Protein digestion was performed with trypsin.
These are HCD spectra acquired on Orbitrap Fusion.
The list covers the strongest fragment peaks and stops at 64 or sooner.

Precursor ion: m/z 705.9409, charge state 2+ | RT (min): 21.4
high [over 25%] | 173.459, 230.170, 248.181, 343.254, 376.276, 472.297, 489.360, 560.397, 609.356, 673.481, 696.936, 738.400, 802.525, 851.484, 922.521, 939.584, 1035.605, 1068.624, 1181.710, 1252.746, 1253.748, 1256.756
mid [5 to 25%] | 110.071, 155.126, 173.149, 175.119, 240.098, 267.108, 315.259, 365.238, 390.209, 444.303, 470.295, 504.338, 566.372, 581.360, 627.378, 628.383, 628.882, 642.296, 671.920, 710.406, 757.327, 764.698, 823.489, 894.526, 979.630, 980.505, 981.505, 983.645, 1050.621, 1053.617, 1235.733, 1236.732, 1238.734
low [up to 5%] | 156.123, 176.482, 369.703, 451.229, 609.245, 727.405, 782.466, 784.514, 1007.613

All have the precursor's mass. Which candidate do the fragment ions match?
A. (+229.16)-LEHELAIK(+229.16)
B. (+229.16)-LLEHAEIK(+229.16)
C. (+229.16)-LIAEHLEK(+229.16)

Answer: A
Series b and y, matched ions: 16 for A, 6 for B and 4 for C.

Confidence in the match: 0.99
Explained peaks: whole tag 230.170, y1 376.276, b2 472.297, b4 738.400, y6 939.584, b6 922.521, y4 673.481, y3 560.397, b5 851.484, b7 1035.605, y5 802.525, b1 343.254, y2 489.360, y7 1068.624, b3 609.356, prec-H2O++ 696.936, a1 315.259, imm(H) 110.071, a4 710.406, a3 581.360, a2 444.303, int(EH) 267.108, y7-H2O 1050.621, y6++ 470.295, a6 894.526, a5 823.489, b4++ 369.703, y5-H2O 784.514, int(HELA) 451.229, a7 1007.613